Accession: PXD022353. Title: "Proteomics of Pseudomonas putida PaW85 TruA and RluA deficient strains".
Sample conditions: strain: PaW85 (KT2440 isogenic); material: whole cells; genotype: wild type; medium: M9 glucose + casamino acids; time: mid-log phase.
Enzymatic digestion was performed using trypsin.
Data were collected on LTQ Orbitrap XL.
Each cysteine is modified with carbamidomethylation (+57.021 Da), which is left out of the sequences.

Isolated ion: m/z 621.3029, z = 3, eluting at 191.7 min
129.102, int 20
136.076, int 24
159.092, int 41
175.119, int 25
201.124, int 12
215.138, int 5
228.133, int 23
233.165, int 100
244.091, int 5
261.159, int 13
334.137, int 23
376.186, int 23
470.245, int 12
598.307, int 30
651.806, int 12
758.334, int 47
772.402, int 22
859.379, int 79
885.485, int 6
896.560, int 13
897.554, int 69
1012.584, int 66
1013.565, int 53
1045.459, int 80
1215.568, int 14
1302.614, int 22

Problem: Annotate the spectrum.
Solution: 159.092 (immonium W), 175.119 (y1), 201.124 (LS internal), 233.165 (a2), 261.159 (b2), 334.137 (FDA internal), 376.186 (b3), 470.245 (y4), 598.307 (y6), 651.806 (y12^2+), 758.334 (y7), 859.379 (y8), 1045.459 (y9), 1215.568 (y11), 1302.614 (y12)

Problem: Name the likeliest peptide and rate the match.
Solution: {"IFDALSGLWTCGAGHTR": "99%"}

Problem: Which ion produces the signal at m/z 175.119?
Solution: The peak at m/z 175.119 is assigned to y1, which represents the last residue (R), charge 1+.

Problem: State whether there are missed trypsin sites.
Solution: Count: 0.

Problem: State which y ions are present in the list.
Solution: y1, y4, y6, y7, y8, y9, y11 and y12.

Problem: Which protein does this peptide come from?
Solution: Omega-amino acid--pyruvate aminotransferase (PP_0596, Q88Q98), residues 53 to 69.